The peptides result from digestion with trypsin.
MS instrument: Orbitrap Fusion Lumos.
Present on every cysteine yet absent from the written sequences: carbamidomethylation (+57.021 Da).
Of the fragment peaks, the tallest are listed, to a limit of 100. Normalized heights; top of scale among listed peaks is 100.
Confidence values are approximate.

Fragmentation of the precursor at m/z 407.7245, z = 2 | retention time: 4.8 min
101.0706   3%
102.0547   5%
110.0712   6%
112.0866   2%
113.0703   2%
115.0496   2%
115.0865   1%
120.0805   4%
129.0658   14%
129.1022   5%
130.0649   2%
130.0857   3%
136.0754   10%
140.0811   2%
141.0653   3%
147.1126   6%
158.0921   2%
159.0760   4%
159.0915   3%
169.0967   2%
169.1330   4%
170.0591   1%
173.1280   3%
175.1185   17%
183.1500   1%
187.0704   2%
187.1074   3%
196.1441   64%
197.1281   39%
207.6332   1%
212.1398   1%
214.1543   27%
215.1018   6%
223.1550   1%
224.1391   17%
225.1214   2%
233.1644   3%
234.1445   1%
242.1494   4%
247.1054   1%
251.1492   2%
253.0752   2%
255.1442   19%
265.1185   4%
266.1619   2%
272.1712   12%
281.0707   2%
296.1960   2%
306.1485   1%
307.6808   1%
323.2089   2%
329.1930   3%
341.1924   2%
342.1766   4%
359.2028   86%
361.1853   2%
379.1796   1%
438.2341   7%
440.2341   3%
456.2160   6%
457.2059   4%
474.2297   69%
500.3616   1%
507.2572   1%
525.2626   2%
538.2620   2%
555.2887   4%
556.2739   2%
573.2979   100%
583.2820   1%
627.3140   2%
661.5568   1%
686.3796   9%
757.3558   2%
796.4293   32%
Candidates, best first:
1) QIVDSPR	0.99
Modified residues: none | Formula: C34H59N11O12 | Calculated monoisotopic mass: 813.4345 Da | Precursor error: -0.0 ppm | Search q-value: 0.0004 | Neutral mass: 813.434 Da
Ion assignments: y5 573.30, y3 359.20, y4 474.23, a2 214.15, y2-NH3 255.14, y1 175.12, b2-H2O 224.14, y2 272.17, y6 686.38, b4-H2O 438.23, int(VD) 215.10, y4-H2O 456.22, y3-NH3 342.18, b2 242.15, y5-H2O 555.29, y4-NH3 457.21, a1 101.07, int(VD-CO) 187.11, y3-H2O 341.19, b5-H2O 525.26, b2-NH3 225.12, y5-NH3 556.27, y1-NH3 158.09, R-NH3 immonium 112.09, b3-H2O 323.21